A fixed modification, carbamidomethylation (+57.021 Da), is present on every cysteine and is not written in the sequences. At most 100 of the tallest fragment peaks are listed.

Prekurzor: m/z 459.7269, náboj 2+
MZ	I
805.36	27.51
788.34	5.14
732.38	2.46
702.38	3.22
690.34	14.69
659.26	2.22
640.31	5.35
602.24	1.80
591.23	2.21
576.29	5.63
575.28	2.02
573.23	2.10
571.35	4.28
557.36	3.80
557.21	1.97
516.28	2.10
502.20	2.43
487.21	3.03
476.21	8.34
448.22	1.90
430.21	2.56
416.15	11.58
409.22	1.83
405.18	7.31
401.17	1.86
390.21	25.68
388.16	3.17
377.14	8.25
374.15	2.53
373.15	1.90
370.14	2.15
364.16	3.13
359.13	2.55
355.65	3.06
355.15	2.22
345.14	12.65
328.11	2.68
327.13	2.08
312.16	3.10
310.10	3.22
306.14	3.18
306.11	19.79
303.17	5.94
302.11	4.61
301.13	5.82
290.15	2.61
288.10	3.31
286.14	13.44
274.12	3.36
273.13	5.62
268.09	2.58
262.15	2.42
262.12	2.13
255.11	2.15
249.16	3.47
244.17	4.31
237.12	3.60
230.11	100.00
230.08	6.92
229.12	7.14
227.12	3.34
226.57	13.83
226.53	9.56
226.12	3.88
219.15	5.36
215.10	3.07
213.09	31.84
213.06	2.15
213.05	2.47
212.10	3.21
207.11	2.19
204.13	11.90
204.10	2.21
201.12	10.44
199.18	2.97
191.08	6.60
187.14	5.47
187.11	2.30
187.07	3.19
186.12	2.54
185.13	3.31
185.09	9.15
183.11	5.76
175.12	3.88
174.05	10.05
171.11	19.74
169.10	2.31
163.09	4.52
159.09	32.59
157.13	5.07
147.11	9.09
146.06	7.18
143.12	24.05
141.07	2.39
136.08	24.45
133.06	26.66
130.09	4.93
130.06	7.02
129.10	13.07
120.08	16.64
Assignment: IDNWWGK (confident, 99%)
Mods: none; Chemical formula: C44H59N11O11; Theoretical neutral mass: 917.4396 Da; Precursor mass error: -0.3 ppm; Explained intensity: 24%; Protein: Peptide ABC transporter substrate-binding protein (CBS1_00730, A0ABX5QPV6); Residues: 212-218; Species: Fervidobacterium changbaicum; Neutral mass: 917.439 Da; Residues whose order the peaks leave open: none
Matched peaks:
y1-H2O: 129.10
y1-NH3: 130.09
y1: 147.11
immonium W: 159.09
y2-H2O: 186.12
y2-NH3: 187.11
a2: 201.12
y2: 204.13
b2: 229.12
y3: 390.21
int(DNW): 416.15
int(NWW): 487.21
y4: 576.29
y5: 690.34
y6: 805.36

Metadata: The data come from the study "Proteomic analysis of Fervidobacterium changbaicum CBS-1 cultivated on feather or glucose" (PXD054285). The sample originates from Fervidobacterium changbaicum. The protease used was trypsin. The data come from Orbitrap Exploris 480.